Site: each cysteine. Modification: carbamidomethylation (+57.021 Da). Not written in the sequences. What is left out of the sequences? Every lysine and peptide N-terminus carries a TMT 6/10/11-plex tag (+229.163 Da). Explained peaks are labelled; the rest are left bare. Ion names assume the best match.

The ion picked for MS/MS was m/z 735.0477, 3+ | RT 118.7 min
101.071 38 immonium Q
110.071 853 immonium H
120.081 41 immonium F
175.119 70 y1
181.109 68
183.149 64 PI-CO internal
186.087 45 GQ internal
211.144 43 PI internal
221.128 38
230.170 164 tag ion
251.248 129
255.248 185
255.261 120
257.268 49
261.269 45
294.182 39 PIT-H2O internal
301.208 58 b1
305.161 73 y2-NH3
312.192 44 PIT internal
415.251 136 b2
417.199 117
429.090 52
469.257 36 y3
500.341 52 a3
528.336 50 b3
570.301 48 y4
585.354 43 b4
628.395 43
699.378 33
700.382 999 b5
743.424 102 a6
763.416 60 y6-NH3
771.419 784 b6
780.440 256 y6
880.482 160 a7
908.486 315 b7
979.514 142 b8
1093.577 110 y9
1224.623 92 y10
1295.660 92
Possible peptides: {"ANIGDAHAMGQQPITFFR": "near certain, 99%"}
PTMs: only the fixed ones; Monoisotopic mass: 2202.1207 Da; Precursor mass error: +0.3 ppm; Share of listed intensity explained: 83%; Protein: alanine transaminase (A0A3Q2EGZ6); Residues: 86-103; Taxon: Cyprinodon variegatus

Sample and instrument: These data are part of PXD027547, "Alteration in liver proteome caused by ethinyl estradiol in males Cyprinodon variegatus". The material is from Cyprinodon variegatus. Sample conditions: run type: fraction series; material: liver; sex: male; TMT mix: 5 ethinyl estradiol 100 ng/L pools and 5 solvent control (DMSO) pools; time: 7 days exposure. The digestion used trypsin. Tandem mass spectra were obtained on LTQ Orbitrap Elite.